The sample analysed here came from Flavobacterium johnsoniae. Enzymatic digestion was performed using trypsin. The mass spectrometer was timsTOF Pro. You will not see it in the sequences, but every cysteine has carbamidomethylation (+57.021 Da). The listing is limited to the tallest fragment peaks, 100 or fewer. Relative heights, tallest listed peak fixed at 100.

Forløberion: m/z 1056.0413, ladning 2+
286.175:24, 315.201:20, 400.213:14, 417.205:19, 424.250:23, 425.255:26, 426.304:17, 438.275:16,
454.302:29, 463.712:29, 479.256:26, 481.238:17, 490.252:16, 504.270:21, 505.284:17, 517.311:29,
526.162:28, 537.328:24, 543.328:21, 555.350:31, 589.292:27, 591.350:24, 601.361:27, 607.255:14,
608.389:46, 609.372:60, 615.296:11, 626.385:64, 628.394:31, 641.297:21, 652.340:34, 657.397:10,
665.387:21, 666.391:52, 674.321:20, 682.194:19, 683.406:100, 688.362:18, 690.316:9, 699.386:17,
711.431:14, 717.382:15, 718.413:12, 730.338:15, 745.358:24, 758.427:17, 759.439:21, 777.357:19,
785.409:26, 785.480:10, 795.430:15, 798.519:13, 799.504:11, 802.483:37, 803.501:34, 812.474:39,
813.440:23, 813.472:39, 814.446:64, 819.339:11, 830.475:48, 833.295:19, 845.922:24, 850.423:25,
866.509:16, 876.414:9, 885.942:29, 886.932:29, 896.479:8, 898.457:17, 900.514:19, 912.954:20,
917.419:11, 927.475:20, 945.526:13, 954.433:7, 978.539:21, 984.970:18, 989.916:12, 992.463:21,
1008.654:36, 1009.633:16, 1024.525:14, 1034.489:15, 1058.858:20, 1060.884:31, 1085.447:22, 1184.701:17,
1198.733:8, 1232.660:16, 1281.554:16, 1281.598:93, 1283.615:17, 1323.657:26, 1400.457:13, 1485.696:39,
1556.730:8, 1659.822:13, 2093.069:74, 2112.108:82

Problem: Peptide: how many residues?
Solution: Residues: 19.

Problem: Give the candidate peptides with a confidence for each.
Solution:
#1 INILTAGFPCQPFSVAGYR | 99%

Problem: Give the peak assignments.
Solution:
652.340	y6
1024.525	y9
1281.598	y11
641.297	y11^2
1485.696	y13
1556.730	y14
885.942	y16^2
454.302	b4
555.350	b5
626.385	b6
683.406	b7
830.475	b8
665.387	b7-H2O
666.391	b7-NH3
812.474	b8-H2O
813.440	b8-NH3
426.304	a4
802.483	a8
286.175	int LTA
813.472	b8-H2O isotope

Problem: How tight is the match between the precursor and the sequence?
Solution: The theoretical value, m/z 1056.0408, yields a relative error of +0.5 ppm.

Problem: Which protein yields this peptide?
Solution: Cytosine-specific methyltransferase (Fjoh_0652, A5FM76), residues 64 to 82.